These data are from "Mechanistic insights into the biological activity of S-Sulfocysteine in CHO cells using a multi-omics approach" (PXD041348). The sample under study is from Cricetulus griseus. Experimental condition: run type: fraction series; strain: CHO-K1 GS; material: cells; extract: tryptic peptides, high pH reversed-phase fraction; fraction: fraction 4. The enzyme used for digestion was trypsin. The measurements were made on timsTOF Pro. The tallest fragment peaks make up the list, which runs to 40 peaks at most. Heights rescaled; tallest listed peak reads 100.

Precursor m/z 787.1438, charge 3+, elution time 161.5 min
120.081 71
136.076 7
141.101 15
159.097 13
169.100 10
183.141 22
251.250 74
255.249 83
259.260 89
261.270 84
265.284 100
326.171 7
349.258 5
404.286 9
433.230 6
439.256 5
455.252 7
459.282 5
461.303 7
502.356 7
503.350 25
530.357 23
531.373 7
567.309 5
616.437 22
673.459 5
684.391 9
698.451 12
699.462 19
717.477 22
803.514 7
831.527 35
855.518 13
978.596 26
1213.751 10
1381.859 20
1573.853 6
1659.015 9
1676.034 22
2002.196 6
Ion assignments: 684.39 y6, 1213.75 y8 +PK(+304.21), 1381.86 y10 +PA, 404.29 b1 +(+304.21)-V, 503.35 b2 +V, 616.44 b3 +I, 717.48 b4 +T, 831.53 b5 +N, 978.60 b6 +F, 1676.03 b10, 699.46 b4-H2O, 1659.02 b10-NH3, 326.17 int(PLD), 439.26 int(PLDI), 698.45 int(PAPK(+304.21)), 120.08 imm F
Candidates, best first:
- (+304.21)-VVITNFPAPK(+304.21)PLDIQV, 99%
Modifications: a TMTpro tag on the N-terminus and a TMTpro tag on K10; Elemental formula: C99[13C]14H185N21[15N]4O28; Theoretical neutral mass: 2358.4172 Da; Backbone bonds with an ion: 8 of 15; Observed mass: 2358.410 Da; Specificity: one end was not made by the enzyme; Order taken from the database: P7-A8, P9-K10, P11-V16